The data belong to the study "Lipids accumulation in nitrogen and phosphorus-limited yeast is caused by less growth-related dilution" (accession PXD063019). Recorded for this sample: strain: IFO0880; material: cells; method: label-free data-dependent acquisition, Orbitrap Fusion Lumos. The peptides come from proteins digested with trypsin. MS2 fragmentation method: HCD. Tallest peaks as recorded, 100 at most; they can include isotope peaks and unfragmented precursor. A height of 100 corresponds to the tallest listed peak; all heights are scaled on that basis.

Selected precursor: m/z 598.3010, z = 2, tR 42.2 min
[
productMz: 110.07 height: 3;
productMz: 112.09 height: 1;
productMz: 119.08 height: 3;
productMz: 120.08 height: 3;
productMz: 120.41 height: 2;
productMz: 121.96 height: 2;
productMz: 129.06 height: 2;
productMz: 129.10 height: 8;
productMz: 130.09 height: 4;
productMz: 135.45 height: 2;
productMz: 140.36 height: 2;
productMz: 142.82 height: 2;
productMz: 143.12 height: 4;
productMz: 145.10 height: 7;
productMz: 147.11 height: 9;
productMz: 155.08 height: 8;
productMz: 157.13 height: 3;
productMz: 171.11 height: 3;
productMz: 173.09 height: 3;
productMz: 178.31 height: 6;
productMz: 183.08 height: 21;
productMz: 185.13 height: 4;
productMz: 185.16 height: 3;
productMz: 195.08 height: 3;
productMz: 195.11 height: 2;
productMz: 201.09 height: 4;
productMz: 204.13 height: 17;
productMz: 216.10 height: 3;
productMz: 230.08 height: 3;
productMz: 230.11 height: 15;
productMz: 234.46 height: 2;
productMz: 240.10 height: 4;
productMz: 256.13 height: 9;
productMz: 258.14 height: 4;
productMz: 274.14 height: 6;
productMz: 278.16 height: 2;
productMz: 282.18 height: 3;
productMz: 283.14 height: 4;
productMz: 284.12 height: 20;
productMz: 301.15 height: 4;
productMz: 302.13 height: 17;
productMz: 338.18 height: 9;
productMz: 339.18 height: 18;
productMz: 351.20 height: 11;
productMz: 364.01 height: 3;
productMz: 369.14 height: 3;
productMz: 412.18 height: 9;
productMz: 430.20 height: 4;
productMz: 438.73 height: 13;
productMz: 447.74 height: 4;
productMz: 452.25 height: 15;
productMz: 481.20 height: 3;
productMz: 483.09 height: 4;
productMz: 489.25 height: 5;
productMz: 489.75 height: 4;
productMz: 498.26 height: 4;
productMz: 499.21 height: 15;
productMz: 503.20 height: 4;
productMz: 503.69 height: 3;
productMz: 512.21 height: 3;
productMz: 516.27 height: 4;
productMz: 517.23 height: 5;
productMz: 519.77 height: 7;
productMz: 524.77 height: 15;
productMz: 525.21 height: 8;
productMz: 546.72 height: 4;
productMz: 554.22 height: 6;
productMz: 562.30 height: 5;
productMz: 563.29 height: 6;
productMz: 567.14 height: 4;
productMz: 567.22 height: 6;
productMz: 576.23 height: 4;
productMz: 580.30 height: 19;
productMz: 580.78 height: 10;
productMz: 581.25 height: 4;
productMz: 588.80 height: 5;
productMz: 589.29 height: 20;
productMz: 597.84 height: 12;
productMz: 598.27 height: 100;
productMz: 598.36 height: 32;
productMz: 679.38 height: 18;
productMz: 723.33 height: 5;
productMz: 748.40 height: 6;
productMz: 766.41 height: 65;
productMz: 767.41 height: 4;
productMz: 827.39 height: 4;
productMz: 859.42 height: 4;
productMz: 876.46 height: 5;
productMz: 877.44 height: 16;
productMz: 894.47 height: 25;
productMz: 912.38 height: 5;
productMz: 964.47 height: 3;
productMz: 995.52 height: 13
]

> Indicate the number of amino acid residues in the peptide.
A total of 11 residues.

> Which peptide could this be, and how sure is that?
[Acetyl]-SATQSVQTFGK
Assignment confidence: very high

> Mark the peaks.
imm(F) 120.08
y1-H2O 129.10
y1-NH3 130.09
y1 147.11
a2 173.09
b2-H2O 183.08
b2 201.09
y2 204.13
int(QS) 216.10
int(TQ) 230.11
a3 274.14
int(ATQ-H2O) 283.14
b3-H2O 284.12
int(ATQ) 301.15
b3 302.13
y3 351.20
b4-H2O 412.18
b4 430.20
y8-H2O(2+) 438.73
y8(2+) 447.74
y4 452.25
y9-H2O(2+) 489.25
y9(2+) 498.26
b5-H2O 499.21
b5 517.23
y10-H2O(2+) 524.77
y5-H2O 562.30
p-H2O(2+) 589.29
y6 679.38
y7-H2O 748.40
y7 766.41
y7 13C 767.41
b8-H2O 827.39
y8-H2O 876.46
y8-NH3 877.44
y8 894.47
y9 995.52

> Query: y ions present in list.
y1, y2, y3, y4, y6, y7, y8 and y9.

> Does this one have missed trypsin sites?
The peptide contains none.

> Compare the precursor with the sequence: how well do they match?
Taking 598.3013 as the calculated m/z, the error equals -0.5 ppm.

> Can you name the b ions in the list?
b2, b3, b4 and b5.